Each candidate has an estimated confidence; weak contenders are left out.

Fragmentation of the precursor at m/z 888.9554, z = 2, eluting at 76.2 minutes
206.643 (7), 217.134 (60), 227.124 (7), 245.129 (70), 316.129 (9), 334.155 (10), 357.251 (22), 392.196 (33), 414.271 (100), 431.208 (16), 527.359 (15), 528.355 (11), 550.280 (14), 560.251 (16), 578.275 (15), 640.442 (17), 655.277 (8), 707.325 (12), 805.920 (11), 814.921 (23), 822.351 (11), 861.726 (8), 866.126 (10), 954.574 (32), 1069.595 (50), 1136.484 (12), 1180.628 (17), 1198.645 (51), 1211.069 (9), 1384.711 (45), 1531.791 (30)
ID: FPFWEN[Deamidated]GEQLIGPLK with an M+1 precursor
Confidence: very likely
Modified residues: deamidation on N6; Chemical formula: C86H122N18O23; Calculated monoisotopic mass: 1774.8930 Da; Explained intensity: 92%; From protein: Arylphorin (LOC113516268, Q24995); Measured neutral mass: 1775.896 Da (M+1 peak); Residues the ladder does not order: G7-Q9, P13-K15
Fragment annotation:
a2 217.134
b2 245.129
WE internal 316.129
FW internal 334.155
y3 357.251
b3 392.196
y4 414.271
PFW internal 431.208
y5 527.359
a4 550.280
PFWE internal 560.251
b4 578.275
y6 640.442
b5 707.325
y14-18^2+ 805.920
y14^2+ 814.921
b6 822.351
y9 954.574
y10 1069.595
b9 1136.484
y11-18 1180.628
y11 1198.645
y12 1384.711
y13 1531.791

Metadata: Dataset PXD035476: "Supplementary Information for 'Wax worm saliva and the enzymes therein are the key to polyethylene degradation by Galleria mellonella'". This sample is of Galleria mellonella origin. Recorded for this sample: material: saliva; time: larva; medium: beeswax. Protein digestion was performed with trypsin. Instrument for these spectra: Q Exactive HF.